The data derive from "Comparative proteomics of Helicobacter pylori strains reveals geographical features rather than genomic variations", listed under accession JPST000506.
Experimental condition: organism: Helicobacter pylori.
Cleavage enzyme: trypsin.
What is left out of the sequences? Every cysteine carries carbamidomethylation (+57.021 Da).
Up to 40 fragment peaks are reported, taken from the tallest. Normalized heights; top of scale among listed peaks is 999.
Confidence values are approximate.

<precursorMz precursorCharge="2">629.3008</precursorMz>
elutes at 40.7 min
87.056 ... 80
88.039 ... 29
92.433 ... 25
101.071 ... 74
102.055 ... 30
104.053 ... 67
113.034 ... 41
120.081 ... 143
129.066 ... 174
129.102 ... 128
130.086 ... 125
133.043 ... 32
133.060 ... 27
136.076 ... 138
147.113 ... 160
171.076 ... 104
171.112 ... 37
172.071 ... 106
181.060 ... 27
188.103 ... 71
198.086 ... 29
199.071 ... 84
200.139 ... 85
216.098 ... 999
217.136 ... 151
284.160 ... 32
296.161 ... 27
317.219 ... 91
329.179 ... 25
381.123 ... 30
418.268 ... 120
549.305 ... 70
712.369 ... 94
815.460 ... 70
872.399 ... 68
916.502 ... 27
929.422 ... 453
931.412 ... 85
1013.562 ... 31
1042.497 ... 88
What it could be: {"TNIGCYMTGIK": "99%"}
Mods: only the fixed ones; Precursor error: -1.8 ppm; Explained intensity: 70%; Cleavages seen: 8 of 10; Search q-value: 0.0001; Measured neutral mass: 1256.587 Da
Marked peaks:
87.056 ... 80 immonium N
88.039 ... 29 ?
92.433 ... 25 ?
101.071 ... 74 ?
102.055 ... 30 ?
104.053 ... 67 immonium M
113.034 ... 41 ?
120.081 ... 143 ?
129.066 ... 174 ?
129.102 ... 128 y1-H2O
130.086 ... 125 y1-NH3
133.043 ... 32 immonium C(cam)
133.060 ... 27 ?
136.076 ... 138 immonium Y
147.113 ... 160 y1
171.076 ... 104 ?
171.112 ... 37 internal IG
172.071 ... 106 ?
181.060 ... 27 ?
188.103 ... 71 a2
198.086 ... 29 b2-H2O
199.071 ... 84 b2-NH3
200.139 ... 85 ?
216.098 ... 999 b2
217.136 ... 151 ?
284.160 ... 32 ?
296.161 ... 27 ?
317.219 ... 91 y3
329.179 ... 25 b3
381.123 ... 30 internal GCY
418.268 ... 120 y4
549.305 ... 70 y5
712.369 ... 94 y6
815.460 ... 70 ?
872.399 ... 68 y7
916.502 ... 27 ?
929.422 ... 453 y8
931.412 ... 85 ?
1013.562 ... 31 ?
1042.497 ... 88 y9